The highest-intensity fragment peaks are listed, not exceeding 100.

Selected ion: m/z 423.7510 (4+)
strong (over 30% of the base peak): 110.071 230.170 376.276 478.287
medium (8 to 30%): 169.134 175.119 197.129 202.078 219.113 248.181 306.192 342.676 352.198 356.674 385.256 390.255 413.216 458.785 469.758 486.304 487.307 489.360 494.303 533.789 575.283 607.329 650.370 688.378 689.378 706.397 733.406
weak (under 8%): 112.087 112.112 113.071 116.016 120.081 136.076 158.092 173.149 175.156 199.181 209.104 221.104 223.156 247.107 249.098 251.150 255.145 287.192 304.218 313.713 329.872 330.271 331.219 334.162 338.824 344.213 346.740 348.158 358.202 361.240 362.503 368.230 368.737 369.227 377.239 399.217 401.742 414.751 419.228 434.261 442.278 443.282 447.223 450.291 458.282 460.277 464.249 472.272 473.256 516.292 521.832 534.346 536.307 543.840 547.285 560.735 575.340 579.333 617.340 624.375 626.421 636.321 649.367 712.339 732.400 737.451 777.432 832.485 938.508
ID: [TMT6plex]-GC[Carbamidomethyl]QHLLQHLK[TMT6plex]
Reliability: 0.99
Lower-ranked matches: none found
Modifications: a TMT 6/10/11-plex tag on the N-terminus, carbamidomethylation on C2 and a TMT 6/10/11-plex tag on K10 | Chemical formula: C69[13C]8H128N20[15N]2O18S | Monoisotopic mass: 1690.9707 Da | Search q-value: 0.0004 | From protein: LD-carboxypeptidase (EU348_19180, A0A411DS46) | Peptide ends: one end was not made by the enzyme
Identified fragments:
376.276 y1
489.360 y2
626.421 y3
313.713 y3++
287.192 b1
447.223 b2
575.283 b3
712.339 b4
356.674 b4++
413.216 b5++
938.508 b6
469.758 b6++
533.789 b7++
737.451 y4-NH3
369.227 y4-NH3++
348.158 b4-NH3++
419.228 a2
547.285 a3
110.071 H immonium
230.170 tag ion

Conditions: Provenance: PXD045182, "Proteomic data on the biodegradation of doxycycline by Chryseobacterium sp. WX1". Organism of origin: Chryseobacterium sp. P567. The sample: strain: WX1; material: cells; time: 24 h; medium: doxycycline degradation medium. Protein cleavage by trypsin. Acquisition: HCD on Orbitrap Exploris 480.